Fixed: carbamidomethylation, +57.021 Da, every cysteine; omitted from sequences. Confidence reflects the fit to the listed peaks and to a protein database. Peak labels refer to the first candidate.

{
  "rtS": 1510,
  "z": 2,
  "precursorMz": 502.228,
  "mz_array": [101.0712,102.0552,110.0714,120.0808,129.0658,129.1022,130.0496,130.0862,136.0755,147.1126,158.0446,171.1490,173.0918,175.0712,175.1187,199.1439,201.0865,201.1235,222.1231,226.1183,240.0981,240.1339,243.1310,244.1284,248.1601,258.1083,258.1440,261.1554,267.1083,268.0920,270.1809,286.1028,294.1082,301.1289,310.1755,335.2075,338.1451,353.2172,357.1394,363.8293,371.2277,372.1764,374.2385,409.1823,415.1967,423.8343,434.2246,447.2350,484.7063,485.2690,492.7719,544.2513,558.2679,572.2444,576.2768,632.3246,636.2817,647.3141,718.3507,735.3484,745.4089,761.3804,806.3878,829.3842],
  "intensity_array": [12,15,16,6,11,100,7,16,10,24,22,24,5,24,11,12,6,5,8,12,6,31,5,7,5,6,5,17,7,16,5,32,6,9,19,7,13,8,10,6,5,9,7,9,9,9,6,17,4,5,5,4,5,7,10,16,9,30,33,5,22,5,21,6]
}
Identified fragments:
147.1126 y1
310.1755 y2
447.2350 y3
576.2768 y4
647.3141 y5
718.3507 y6
158.0446 b1
286.1028 b2
357.1394 b3
129.1022 y1-H2O
130.0862 y1-NH3
558.2679 y4-H2O
829.3842 y7-NH3
415.1967 y7-NH3(2+)
268.0920 b2-H2O
130.0496 a1
258.1083 a2
338.1451 internal-AEH
409.1823 internal-AAEH
101.0712 Q immonium
102.0552 E immonium
110.0714 H immonium
136.0755 Y immonium
Interpretation: [Formyl]-EQAAEHYK
Confidence in the match: fairly confident, 90%
Molecular formula: C43H62N12O16 | Explained intensity: 53% | Protein: Nuclear mitotic apparatus protein 1 (NUMA1, Q14980) | Protein's organism: Homo sapiens | Neutral mass: 1002.441 Da | Order taken from the database: none

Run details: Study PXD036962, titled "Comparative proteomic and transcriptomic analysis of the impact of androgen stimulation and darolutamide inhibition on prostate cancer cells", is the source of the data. Biological source: Homo sapiens. The sample: strain: VCaP; material: prostate cancer cell line. The sample was digested using trypsin. Instrument: Q Exactive Plus, HCD.